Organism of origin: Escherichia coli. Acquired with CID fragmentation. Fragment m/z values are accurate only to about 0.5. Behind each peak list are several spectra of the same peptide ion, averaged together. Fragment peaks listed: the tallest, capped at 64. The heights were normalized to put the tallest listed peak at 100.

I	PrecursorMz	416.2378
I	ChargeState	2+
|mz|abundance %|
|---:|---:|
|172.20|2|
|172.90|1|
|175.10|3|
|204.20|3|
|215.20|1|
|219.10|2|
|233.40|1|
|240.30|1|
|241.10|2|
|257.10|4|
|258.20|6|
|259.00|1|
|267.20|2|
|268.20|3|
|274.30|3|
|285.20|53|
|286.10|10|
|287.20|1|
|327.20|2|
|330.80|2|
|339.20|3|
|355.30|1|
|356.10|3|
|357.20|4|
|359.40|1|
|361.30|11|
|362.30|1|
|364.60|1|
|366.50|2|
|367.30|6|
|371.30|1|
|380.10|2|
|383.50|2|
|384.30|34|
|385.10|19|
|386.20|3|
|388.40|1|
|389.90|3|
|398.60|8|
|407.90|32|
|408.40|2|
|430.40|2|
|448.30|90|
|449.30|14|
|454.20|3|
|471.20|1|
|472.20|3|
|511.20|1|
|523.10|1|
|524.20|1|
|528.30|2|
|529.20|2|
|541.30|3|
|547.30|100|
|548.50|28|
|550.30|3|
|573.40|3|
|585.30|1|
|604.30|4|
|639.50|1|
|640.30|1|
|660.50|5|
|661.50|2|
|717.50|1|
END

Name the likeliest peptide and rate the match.
NGLVSSVR
Estimated probability: 99%

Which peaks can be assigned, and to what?
172.20 b2, 175.10 y1, 267.20 b3-18, 268.20 b3-17, 274.30 y2, 285.20 b3, 361.30 y3, 362.30 y3 isotope, 367.30 b4-17, 384.30 b4, 448.30 y4, 449.30 y4 isotope, 454.20 b5-17, 541.30 b6-17, 547.30 y5, 660.50 y6, 661.50 y6 isotope

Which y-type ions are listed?
y1, y2, y3, y4, y5 and y6.

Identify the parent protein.
HTH-type transcriptional regulator IscR (iscR, P0AGK8), residues 52 to 59.

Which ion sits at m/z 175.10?
m/z 175.10 is identified as y1, representing the last residue (R), charge 1+.

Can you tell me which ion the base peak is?
Peak at m/z 547.30, assigned y5: the last 5 residues (VSSVR), charge 1+.